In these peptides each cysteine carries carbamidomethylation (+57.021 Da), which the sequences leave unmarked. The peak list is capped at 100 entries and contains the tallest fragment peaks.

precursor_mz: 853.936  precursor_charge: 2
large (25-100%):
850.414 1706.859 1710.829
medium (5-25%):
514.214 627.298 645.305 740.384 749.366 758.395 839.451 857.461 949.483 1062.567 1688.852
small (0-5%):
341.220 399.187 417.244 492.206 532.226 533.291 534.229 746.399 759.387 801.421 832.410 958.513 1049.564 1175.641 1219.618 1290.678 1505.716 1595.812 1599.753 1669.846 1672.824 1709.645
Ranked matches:
#1 ESK(+72.02)DILVTSEDGITK	75%
Measured neutral mass: 1705.857 Da
Annotated peaks: 399.19: b3-H2O, 514.21: b4-H2O, 532.23: b4, 533.29: y5, 627.30: b5-H2O, 645.31: b5, 740.38: b6-H2O, 749.37: y7, 758.40: b6, 832.41: y8-H2O, 839.45: b7-H2O, 850.41: y8, 857.46: b7, 949.48: y9, 958.51: b8, 1062.57: y10, 1175.64: y11, 1290.68: y12, 1706.86: precursor

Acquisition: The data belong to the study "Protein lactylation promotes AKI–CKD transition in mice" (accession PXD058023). The sample was sourced from Mus musculus. Sample conditions: material: kidney. Digestion was done with trypsin. The data come from timsTOF Pro. These are deconvoluted peaks, so an ion of higher charge, the precursor included, can appear at its 1+ m/z.